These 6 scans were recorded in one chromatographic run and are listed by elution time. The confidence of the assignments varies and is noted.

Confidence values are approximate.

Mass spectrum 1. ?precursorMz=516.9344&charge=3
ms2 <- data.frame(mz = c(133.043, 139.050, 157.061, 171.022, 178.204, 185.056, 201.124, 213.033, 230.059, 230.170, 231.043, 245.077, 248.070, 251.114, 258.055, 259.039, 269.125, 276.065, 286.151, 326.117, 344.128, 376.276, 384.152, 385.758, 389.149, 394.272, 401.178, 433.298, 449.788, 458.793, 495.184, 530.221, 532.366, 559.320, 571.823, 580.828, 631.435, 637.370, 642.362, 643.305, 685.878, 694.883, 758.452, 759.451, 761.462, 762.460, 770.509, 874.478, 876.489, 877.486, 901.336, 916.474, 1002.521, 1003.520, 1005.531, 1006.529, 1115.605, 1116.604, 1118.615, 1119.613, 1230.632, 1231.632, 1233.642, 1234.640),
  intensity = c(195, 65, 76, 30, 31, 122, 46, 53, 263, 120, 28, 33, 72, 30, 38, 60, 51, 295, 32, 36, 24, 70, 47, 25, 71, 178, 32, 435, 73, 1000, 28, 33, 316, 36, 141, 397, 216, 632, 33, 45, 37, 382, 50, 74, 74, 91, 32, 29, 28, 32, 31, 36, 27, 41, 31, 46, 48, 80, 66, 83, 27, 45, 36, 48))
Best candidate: C(cam)DLEDERVVGK(tmt) (0.99)
Fragment annotation:
  376.276 y1 +K(tmt)
  433.298 y2 +G
  532.366 y3 +V
  631.435 y4 +V
  394.272 y5++ +R
  458.793 y6++ +E
  580.828 y8++ +ED
  637.370 y9++ +L
  694.883 y10++ +D
  276.065 b2 +C(cam)D
  389.149 b3 +L
  770.509 y5-NH3
  385.758 y5-NH3++
  449.788 y6-H2O++
  571.823 y8-H2O++
  685.878 y10-H2O++
  258.055 b2-H2O
  901.336 b7-NH3
  133.043 a1
  248.070 a2
  245.077 int ED
  286.151 int ER
  401.178 int DER
  530.221 int EDER
  230.170 intact tag

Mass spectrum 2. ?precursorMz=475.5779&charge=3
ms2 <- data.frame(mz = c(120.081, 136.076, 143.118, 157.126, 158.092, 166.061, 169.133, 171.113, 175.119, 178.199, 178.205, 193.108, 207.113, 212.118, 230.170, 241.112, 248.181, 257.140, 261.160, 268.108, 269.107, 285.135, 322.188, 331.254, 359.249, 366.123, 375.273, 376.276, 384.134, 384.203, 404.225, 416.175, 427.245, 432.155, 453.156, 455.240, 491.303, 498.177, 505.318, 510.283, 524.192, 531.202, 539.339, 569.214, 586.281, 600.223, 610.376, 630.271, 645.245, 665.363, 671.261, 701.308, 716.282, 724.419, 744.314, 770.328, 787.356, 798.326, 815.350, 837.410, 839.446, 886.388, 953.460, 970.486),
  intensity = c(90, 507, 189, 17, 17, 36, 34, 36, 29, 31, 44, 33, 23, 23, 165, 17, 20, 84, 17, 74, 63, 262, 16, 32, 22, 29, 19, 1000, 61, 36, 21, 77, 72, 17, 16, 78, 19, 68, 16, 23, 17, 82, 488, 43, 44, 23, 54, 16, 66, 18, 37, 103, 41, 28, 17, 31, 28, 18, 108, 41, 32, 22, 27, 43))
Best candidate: AVFHMDNAYK(tmt) (0.99)
Fragment annotation:
  376.276 y1 +K(tmt)
  539.339 y2 +Y
  610.376 y3 +A
  724.419 y4 +N
  839.446 y5 +D
  970.486 y6 +M
  171.113 b2 +AV
  455.240 b4 +FH
  586.281 b5 +M
  701.308 b6 +D
  815.350 b7 +N
  886.388 b8 +A
  359.249 y1-NH3
  953.460 y6-NH3
  798.326 b7-NH3
  143.118 a2
  427.245 a4
  787.356 a7
  241.112 int HM-CO
  257.140 int FH-CO
  269.107 int HM
  285.135 int FH
  384.134 int HMD
  384.203 int VFH
  416.175 int FHM
  432.155 int MDNA
  498.177 int HMDN
  531.202 int FHMD
  120.081 immonium F
  136.076 immonium Y
  230.170 intact tag

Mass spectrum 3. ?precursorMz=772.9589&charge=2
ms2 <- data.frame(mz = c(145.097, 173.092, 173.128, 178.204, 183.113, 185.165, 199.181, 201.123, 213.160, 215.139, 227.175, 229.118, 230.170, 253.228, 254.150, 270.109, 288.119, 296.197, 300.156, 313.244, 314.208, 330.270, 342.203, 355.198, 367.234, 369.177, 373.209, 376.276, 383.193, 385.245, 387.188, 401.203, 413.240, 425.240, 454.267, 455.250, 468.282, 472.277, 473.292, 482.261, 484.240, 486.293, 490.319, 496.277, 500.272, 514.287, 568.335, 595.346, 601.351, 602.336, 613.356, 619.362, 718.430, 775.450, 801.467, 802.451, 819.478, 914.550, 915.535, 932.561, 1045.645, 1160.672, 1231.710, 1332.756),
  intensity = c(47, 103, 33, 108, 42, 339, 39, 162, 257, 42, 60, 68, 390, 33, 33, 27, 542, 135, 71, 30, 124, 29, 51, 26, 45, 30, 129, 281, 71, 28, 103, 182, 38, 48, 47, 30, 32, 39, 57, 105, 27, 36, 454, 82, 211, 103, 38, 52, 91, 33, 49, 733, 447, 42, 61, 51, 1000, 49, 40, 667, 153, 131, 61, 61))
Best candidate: LVTADIITVENK(tmt) (0.99)
Fragment annotation:
  376.276 y1 +K(tmt)
  490.319 y2 +N
  619.362 y3 +E
  718.430 y4 +V
  819.478 y5 +T
  932.561 y6 +I
  1045.645 y7 +I
  1160.672 y8 +D
  1231.710 y9 +A
  1332.756 y10 +T
  213.160 b2 +LV
  314.208 b3 +T
  385.245 b4 +A
  500.272 b5 +D
  613.356 b6 +I
  473.292 y2-NH3
  601.351 y3-H2O
  602.336 y3-NH3
  801.467 y5-H2O
  802.451 y5-NH3
  914.550 y6-H2O
  915.535 y6-NH3
  296.197 b3-H2O
  367.234 b4-H2O
  482.261 b5-H2O
  595.346 b6-H2O
  185.165 a2
  472.277 a5
  145.097 int TA-CO
  173.092 int TA
  173.128 int VT-CO
  183.113 int VT-H2O
  199.181 int II-CO
  201.123 int VT
  215.139 int IT
  227.175 int II
  229.118 int DI
  270.109 int TAD-H2O
  288.119 int TAD
  300.156 int ADI
  342.203 int DII
  387.188 int VTAD
  401.203 int TADI
  413.240 int ADII
  230.170 intact tag

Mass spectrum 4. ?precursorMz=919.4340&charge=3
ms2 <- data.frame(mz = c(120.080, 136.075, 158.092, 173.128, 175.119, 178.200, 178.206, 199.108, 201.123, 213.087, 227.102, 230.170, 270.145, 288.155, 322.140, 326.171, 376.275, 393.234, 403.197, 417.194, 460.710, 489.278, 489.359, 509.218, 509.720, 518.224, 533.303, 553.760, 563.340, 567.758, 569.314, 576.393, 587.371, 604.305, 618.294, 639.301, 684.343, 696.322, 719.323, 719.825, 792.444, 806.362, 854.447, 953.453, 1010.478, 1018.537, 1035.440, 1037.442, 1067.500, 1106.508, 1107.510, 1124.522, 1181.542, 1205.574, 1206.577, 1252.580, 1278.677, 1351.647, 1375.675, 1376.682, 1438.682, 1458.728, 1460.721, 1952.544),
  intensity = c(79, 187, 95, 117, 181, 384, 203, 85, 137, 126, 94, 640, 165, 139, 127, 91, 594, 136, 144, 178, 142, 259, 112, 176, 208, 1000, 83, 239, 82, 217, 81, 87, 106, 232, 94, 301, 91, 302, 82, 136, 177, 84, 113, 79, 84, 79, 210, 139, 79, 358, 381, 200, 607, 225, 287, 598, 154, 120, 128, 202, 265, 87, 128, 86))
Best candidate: (tmt)-YMN(deam)GHSDVVM(ox)GLVSVNSDDLNSR with an M+1 precursor (0.75)
Fragment annotation:
  175.119 y1 +R
  489.278 y4 +LNS
  604.305 y5 +D
  806.362 y7 +SD
  1106.508 y10 +SVN
  553.760 y10++
  1205.574 y11 +V
  1375.675 y13 +GL
  393.234 b1 +(tmt)-Y
  639.301 b3 +MN(deam)
  696.322 b4 +G
  417.194 b5++ +H
  460.710 b6++ +S
  1035.440 b7 +D
  518.224 b7++
  567.758 b8++ +V
  158.092 y1-NH3
  953.453 y18-NH3++
  1107.510 y21-H2O++
  509.218 b7-H2O++
  1010.478 b17-NH3++
  1067.500 b18-H2O++
  1181.542 b20-H2O++
  136.075 immonium Y
  230.170 intact tag
  509.720 b7-H2O++ M+1
  1206.577 y11 M+1
  1376.682 y13 M+1

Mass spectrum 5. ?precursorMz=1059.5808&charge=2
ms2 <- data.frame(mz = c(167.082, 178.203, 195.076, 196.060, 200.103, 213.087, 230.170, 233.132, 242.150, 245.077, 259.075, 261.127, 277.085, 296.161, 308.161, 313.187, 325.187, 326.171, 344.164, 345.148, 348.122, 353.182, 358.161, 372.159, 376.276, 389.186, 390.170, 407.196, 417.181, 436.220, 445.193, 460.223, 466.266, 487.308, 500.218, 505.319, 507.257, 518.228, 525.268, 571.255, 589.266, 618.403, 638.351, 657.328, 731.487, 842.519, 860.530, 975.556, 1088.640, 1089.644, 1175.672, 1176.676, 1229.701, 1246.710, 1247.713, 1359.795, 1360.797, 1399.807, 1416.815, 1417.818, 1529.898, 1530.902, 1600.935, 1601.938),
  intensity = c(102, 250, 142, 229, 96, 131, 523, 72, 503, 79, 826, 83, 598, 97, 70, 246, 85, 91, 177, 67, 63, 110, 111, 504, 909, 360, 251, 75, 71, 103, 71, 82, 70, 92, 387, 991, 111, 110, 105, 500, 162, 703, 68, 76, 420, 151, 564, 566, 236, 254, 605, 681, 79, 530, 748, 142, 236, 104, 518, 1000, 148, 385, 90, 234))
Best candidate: EM(ox)LQALGLASIDELIEK(tmt) (0.99)
Fragment annotation:
  376.276 y1 +K(tmt)
  505.319 y2 +E
  618.403 y3 +I
  731.487 y4 +L
  860.530 y5 +E
  975.556 y6 +D
  1088.640 y7 +I
  1175.672 y8 +S
  1246.710 y9 +A
  1359.795 y10 +L
  1416.815 y11 +G
  1529.898 y12 +L
  1600.935 y13 +A
  277.085 b2 +EM(ox)
  390.170 b3 +L
  518.228 b4 +Q
  589.266 b5 +A
  487.308 y2-H2O
  842.519 y5-H2O
  213.087 b2-CH4SO
  259.075 b2-H2O
  326.171 b3-CH4SO
  372.159 b3-H2O
  500.218 b4-H2O
  525.268 b5-CH4SO
  571.255 b5-H2O
  638.351 b6-CH4SO
  200.103 int QA
  233.132 int M(ox)L-CO
  242.150 int LQ
  245.077 int DE
  261.127 int M(ox)L
  313.187 int LQA
  358.161 int IDE
  389.186 int M(ox)LQ
  445.193 int SIDE
  460.223 int M(ox)LQA
  230.170 intact tag
  1089.644 y7 M+1
  1176.676 y8 M+1
  1247.713 y9 M+1
  1360.797 y10 M+1

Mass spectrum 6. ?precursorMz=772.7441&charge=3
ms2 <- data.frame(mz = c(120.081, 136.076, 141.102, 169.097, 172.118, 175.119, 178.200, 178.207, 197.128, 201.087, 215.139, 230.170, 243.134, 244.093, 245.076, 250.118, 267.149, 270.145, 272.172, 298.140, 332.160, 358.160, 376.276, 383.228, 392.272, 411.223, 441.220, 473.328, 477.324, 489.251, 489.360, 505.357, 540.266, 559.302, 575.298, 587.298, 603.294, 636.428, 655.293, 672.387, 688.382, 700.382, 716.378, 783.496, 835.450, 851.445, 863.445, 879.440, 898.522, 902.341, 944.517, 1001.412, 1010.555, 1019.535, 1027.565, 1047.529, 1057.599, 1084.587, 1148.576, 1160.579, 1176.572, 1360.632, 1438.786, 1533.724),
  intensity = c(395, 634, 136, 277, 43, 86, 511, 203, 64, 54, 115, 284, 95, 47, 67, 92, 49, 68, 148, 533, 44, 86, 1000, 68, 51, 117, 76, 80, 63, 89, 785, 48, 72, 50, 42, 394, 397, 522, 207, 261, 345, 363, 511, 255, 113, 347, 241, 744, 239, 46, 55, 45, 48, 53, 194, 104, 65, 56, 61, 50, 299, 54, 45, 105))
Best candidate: no reliable match

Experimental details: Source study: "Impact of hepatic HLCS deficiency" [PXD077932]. Organism: Mus musculus. The sample: run type: fraction series; material: liver; genotype: Hlcs floxed; time: 24 h fasted; tmt mix: eGFP-injected control and iCre-injected Hlcs liver knockout; fraction: 14. The peptides come from proteins digested with trypsin. Spectra from Orbitrap Fusion Lumos, fragmentation method HCD.